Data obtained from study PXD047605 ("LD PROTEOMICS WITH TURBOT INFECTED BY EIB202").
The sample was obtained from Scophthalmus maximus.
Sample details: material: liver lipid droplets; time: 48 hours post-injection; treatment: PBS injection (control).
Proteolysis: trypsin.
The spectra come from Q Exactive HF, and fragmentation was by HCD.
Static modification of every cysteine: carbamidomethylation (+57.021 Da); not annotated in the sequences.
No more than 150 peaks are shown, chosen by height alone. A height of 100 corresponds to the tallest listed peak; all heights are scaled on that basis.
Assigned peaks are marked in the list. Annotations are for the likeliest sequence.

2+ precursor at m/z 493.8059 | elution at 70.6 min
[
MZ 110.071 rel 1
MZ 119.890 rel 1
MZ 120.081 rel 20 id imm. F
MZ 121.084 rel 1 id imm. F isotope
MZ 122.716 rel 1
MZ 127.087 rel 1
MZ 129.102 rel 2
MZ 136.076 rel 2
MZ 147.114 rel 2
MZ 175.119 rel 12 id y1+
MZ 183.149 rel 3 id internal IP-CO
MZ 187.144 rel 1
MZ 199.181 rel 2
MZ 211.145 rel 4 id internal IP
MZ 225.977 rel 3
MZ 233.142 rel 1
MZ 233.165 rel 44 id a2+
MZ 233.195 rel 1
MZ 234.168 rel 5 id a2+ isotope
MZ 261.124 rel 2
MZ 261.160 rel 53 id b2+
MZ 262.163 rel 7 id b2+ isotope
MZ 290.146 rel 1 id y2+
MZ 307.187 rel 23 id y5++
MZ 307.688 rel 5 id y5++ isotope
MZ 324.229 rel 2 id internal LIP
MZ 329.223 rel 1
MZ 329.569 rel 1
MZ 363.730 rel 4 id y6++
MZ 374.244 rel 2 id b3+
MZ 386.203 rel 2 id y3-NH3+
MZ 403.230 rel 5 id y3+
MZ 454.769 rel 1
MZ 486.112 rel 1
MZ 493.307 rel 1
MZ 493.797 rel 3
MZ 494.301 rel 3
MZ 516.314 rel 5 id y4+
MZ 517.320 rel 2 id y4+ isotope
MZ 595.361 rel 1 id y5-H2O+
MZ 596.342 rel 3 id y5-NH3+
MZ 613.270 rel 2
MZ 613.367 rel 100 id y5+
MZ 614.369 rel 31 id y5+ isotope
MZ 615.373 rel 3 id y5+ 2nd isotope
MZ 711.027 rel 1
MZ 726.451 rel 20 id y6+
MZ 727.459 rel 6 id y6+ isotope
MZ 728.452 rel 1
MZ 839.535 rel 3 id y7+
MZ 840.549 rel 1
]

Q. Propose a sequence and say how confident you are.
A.
* FLIPILDR - 0.99

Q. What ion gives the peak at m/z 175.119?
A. The identity of the m/z 175.119 peak is y1+: the last residue (R), charge 1+.

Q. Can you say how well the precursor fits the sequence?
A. Theory gives m/z 493.8053; the error is then +1.2 ppm.

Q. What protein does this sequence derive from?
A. GPI ethanolamine phosphate transferase 3, catalytic subunit (SMAX5B_015109, A0A2U9CH05), residues 69 to 76; it is shared, with other genes numbering 2.

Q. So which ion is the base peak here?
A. m/z: 613.367 | Ion: y5+ | Description: the last 5 residues (PILDR), charge 1+